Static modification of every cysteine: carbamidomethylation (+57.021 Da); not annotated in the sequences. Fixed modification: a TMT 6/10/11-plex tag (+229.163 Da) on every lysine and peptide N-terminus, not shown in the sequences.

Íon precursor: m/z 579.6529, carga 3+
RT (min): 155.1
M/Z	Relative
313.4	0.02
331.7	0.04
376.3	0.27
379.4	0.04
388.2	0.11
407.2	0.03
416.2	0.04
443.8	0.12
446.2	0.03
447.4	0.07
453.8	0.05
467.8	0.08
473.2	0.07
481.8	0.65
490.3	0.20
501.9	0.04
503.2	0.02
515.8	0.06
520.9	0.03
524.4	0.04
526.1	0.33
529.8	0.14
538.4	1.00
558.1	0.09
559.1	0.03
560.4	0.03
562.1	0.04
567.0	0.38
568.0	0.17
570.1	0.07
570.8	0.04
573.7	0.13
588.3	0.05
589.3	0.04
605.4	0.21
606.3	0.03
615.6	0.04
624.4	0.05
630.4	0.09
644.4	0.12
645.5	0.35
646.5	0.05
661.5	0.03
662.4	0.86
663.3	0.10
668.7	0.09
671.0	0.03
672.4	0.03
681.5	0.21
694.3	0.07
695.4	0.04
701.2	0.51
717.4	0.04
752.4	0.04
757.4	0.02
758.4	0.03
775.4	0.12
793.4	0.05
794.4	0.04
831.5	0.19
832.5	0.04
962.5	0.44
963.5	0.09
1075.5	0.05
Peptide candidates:
1. WTLSNMLGDNK (99%)
Calculated monoisotopic mass: 1735.9333 Da | Precursor error: +2.1 ppm | Explained intensity: 67% | Taxon: Homo sapiens | Order taken from the database: T2-L3
Fragment matches: b7 2+ at 538.4, y4 at 662.4, b6 2+ at 481.8, b6 at 962.5, b8 2+ at 567.0, y1 at 376.3, y3 at 605.4, b10 2+ at 681.5, y2 at 490.3, b5 at 831.5, b7-H2O 2+ or b7-NH3 2+ at 529.8, prec-H2O 3+ at 573.7, y5 at 775.4, y4-H2O at 644.4, y5 2+ or a1 at 388.2, y4 isotope at 663.3, b3 at 630.4, b6 isotope at 963.5, y3-NH3 at 588.3, b9 2+ at 624.4, b7 at 1075.5, y6 2+ at 453.8, y4 2+ at 331.7, b5 isotope at 832.5, b4 at 717.4, y10 2+ at 661.5, b10-H2O 2+ at 672.4, y5-NH3 at 758.4, y3 isotope at 606.3

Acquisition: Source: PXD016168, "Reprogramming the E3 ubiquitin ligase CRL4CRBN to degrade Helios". Species of origin: Homo sapiens. Sample details: run type: fraction series; strain: Jurkat; material: cells; health: T-cell acute lymphoblastic leukemia cell line; time: 4 hours; tmt channels: vehicle (DMSO) x3, ALV1 1 µM, ALV2 1 µM; fraction: 3. Digestion of the proteins employed trypsin. How were the spectra acquired? On Orbitrap Fusion Lumos, using CID. Fragment masses are of low resolution, good to about 0.5 m/z.